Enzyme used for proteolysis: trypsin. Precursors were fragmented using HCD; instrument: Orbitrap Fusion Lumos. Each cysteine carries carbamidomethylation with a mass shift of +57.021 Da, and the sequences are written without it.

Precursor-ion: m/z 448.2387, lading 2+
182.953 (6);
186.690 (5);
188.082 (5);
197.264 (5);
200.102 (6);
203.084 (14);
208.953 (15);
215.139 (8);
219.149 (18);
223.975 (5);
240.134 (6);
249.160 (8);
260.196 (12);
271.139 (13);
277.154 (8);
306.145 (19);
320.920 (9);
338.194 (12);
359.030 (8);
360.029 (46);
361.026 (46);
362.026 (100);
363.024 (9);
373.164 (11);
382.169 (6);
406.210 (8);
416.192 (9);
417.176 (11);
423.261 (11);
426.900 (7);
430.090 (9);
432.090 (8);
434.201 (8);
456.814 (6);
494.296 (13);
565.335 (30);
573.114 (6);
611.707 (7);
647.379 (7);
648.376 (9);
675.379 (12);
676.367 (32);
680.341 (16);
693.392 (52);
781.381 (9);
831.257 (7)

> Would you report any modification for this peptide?
No, none to report.

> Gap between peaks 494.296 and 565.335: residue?
The observed gap, 71.039, agrees with the residue mass of alanine (A), 71.037.

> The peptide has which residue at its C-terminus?
Lysine, i.e. K.

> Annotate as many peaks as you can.
y2 = 260.20, y3 = 423.26, y4 = 494.30, y5 = 565.34, y6 = 693.39, b2 = 203.08, y6-17 = 676.37, internal QAA = 271.14, internal AAY = 306.15, internal QAAY = 434.20

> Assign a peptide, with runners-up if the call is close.
AMQAAYIK, secure

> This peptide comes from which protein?
Trafficking protein particle complex subunit 2-like protein (CTHT_0045180, G0S9B0, Chaetomium thermophilum), residues 140 to 147.